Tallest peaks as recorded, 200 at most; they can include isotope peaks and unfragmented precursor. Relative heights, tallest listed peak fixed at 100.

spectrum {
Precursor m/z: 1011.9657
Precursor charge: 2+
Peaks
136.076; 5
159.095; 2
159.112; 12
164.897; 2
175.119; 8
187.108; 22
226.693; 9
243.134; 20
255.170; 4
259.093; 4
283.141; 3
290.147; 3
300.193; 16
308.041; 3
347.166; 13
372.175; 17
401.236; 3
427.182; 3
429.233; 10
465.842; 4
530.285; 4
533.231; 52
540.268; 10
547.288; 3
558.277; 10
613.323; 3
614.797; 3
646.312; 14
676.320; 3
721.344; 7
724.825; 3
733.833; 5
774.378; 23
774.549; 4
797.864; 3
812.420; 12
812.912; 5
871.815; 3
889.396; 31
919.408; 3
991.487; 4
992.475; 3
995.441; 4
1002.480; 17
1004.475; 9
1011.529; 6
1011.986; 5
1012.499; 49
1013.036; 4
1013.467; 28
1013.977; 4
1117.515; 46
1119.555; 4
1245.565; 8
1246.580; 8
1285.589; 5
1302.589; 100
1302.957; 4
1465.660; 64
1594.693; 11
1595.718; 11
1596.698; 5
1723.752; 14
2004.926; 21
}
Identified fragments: imm(Y) (136.076), a2 (159.112), y1 (175.119), b2 (187.108), int. LE (243.134), int. EE (259.093), y2 (290.147), b3 (300.193), y3 (347.166), int. LEE (372.175), b4 (429.233), a5 (530.285), y5 (533.231), b5-18 (540.268), b5 (558.277), y6 (646.312), b6 (721.344), y13-17^2 (724.825), y7 (774.378), y14^2 (797.864), y8 (889.396), y9 (1002.480), y10 (1117.515), y11 (1245.565), y11 M+1 (1246.580), y12-17 (1285.589), y12 (1302.589), y13 (1465.660), y14 (1594.693), y15 (1723.752)
Candidate peptides:
#1 SVLEEYGQDLDQLGEGDR (99%)
Chemical formula: C84H131N23O35
Monoisotopic mass: 2021.9178 Da
Precursor mass error: -0.5 ppm
Explained intensity: 70%
Bond coverage: 15 of 17
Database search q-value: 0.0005
Observed mass: 2021.917 Da

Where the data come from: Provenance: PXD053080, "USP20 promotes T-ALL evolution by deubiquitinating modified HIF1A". Species: Homo sapiens. The sample: material: cell lysate immunoprecipitate; genotype: USP20-Flag overexpression; treatment: anti-Flag (USP20-Flag) pull-down. Digestion: trypsin. The spectra were recorded on Orbitrap Exploris 480. Charge deconvolution was applied to those fragments whose charge was readable.